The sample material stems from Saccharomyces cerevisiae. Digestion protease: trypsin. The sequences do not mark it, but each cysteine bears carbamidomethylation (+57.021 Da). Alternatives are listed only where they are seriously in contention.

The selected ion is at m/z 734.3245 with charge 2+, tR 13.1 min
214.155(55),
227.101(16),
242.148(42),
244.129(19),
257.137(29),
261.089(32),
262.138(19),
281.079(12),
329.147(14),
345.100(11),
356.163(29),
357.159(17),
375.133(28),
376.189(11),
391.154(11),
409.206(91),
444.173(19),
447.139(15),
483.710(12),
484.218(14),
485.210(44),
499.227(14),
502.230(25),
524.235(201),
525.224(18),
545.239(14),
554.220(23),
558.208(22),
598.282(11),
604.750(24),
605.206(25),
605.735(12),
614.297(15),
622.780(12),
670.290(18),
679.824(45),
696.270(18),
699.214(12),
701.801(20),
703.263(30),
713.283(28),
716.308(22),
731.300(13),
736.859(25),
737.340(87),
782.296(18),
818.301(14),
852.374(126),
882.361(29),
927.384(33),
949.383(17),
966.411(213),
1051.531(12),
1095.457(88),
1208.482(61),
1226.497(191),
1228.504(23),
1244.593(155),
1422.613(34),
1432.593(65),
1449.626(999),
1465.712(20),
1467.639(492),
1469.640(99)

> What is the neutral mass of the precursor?
In daltons, 1466.634, from (m/z − 1.00728) × 2.

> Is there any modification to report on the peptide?
No, there is none to report.

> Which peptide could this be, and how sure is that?
QIMENDNVDFDK
Est. probability: 99%

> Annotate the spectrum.
262.138 [y2], 409.206 [y3], 524.235 [y4], 737.340 [y6], 852.374 [y7], 966.411 [y8], 483.710 [y8++], 1095.457 [y9], 1226.497 [y10], 670.290 [y11++], 242.148 [b2], 502.230 [b4], 731.300 [b6], 244.129 [y2-H2O], 949.383 [y8-NH3], 1208.482 [y10-H2O], 604.750 [y10-H2O++], 356.163 [b3-NH3], 484.218 [b4-H2O], 485.210 [b4-NH3], 713.283 [b6-H2O], 927.384 [b8-NH3], 214.155 [a2], 1467.639 [precursor], 329.147 [DNV internal], 375.133 [MEN internal], 444.173 [DNVD internal]

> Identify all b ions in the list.
b2, b4 and b6.

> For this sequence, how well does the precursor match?
Calc. m/z 734.3247, error -0.2 ppm.

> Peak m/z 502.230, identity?
Peak at m/z 502.230, assigned b4: the first 4 residues (QIME), charge 1+.

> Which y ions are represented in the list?
y2, y3, y4, y6, y7, y8, y9, y10 and y11.